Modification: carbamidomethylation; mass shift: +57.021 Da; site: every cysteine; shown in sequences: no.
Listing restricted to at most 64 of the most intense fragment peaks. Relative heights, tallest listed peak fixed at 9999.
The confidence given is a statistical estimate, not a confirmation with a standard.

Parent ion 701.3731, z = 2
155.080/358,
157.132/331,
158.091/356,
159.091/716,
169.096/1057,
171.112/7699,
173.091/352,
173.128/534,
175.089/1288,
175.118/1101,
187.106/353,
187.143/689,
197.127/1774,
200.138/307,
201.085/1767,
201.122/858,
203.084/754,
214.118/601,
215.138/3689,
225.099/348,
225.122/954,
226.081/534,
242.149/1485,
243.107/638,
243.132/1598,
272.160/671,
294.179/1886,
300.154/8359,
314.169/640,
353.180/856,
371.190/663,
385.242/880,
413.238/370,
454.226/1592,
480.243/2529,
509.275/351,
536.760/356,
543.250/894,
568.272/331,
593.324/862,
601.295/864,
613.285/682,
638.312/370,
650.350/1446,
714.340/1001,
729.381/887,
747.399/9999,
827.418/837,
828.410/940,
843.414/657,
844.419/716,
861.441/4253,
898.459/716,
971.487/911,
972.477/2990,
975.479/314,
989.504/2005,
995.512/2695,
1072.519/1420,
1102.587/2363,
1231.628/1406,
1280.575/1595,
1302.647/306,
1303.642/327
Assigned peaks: 747.40 y7+, 300.15 b3+, 171.11 b2+, 861.44 y8+, 215.14 int EI-CO, 972.48 y9-NH3+, 480.24 y4+, 1102.59 y10+, 989.50 y9+, 294.18 y2+, 201.09 int AE, 243.13 int EI, 454.23 int PGLGE, 242.15 int IQ, 650.35 y6+, 1231.63 y11+, 225.12 int EI-H2O, 971.49 y9-H2O+, 385.24 a4+, 601.30 int PGLGEF, 593.32 y5+, 353.18 int EIQ-H2O, 844.42 y8-NH3+, 272.16 a3+, 371.19 int EIQ, 314.17 int AEI, 243.11 int QN, 638.31 b6-NH3+, 413.24 b4+, 155.08 int PG, 173.09 int AE-CO
Proposed sequence: VAEIQNPGLGEFK (99%)
Calculated mass: 1400.7300 Da
Mass error: +1.2 ppm
Share of listed intensity explained: 72%
Bonds covered: 9 of 12
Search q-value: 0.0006
Measured neutral mass: 1400.732 Da
Order taken from the database: V1-A2, G10-E11, F12-K13

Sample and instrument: For digestion, trypsin was used. Instrument: Q Exactive; fragmentation: HCD.